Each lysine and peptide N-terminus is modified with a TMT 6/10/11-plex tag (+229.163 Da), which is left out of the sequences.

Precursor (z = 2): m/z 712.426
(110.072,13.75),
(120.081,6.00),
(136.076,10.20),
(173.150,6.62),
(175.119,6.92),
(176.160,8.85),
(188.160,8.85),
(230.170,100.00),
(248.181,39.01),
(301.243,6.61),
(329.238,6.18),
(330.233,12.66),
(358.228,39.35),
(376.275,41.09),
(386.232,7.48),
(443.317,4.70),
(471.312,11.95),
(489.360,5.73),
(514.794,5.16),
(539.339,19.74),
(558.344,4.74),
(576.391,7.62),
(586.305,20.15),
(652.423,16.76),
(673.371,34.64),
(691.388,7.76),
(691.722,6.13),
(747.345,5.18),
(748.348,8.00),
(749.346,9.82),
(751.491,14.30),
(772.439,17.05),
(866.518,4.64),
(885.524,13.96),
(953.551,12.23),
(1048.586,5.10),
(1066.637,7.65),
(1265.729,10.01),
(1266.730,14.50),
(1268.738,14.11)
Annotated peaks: {"376.275": "y1 +K", "539.339": "y2 +Y", "652.423": "y3 +L", "751.491": "y4 +V", "866.518": "y5 +D", "953.551": "y6 +S", "1066.637": "y7 +I", "358.228": "b1 +Q", "471.312": "b2 +I", "558.344": "b3 +S", "673.371": "b4 +D", "772.439": "b5 +V", "885.524": "b6 +L", "1048.586": "b7 +Y", "330.233": "a1", "443.317": "a2", "136.076": "Imm-Y", "230.170": "intact tag"}
Interpretation: QISDVLYK - high, 99%
Modified residues: only the fixed ones | Molecular formula: C60[13C]8H112N12[15N]2O18 | Explained intensity: 62% | Source protein: Nebulin (NEB, F6U1P4) | Protein's organism: Equus caballus | Measured neutral mass: 1422.837 Da | Order not shown by the fragments: none

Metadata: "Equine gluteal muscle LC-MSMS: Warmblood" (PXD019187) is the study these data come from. The analysed material came from Equus caballus. Enzymatic digestion was performed using trypsin. The peptides were measured on Q Exactive HF.